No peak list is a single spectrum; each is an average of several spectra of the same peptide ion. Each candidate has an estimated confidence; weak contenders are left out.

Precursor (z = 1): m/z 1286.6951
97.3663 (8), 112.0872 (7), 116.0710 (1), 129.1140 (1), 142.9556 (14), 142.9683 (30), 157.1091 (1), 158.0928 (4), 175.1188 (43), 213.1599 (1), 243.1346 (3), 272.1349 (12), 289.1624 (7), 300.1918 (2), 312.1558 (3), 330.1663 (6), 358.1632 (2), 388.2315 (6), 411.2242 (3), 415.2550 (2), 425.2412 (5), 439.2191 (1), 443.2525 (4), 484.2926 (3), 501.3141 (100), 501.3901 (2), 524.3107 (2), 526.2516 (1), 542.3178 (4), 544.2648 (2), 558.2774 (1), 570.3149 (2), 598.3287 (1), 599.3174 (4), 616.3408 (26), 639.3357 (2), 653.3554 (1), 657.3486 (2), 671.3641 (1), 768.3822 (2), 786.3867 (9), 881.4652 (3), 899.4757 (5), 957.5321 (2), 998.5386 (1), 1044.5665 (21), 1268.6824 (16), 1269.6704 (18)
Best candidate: LESLVEDLVNR
Confidence: 99%
PTMs: none
Formula: C55H95N15O20
Share of listed intensity explained: 76%
Cleavages seen: 9 of 10
Residues whose order the peaks leave open: L1-E2
Matched peaks: 112.0872 imm R-NH3, 129.1140 imm R, 157.1091 y(1)-H2O, 175.1188 y(1), 213.1599 int(LV), 243.1346 b(2), 289.1624 y(2), 300.1918 int(SLV), 330.1663 b(3), 358.1632 int(EDL), 388.2315 y(3), 415.2550 a(4), 443.2525 b(4), 501.3141 y(4), 524.3107 b(5)-H2O, 542.3178 b(5), 598.3287 y(5)-H2O, 599.3174 y(5)-NH3, 616.3408 y(5), 653.3554 b(6)-H2O, 671.3641 b(6), 768.3822 b(7)-H2O, 786.3867 b(7), 881.4652 b(8)-H2O, 899.4757 b(8), 957.5321 y(8), 998.5386 b(9), 1044.5665 y(9), 1268.6824 parent-H2O, 1269.6704 parent-NH3

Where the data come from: Biological source: Escherichia coli. Frag. method: HCD.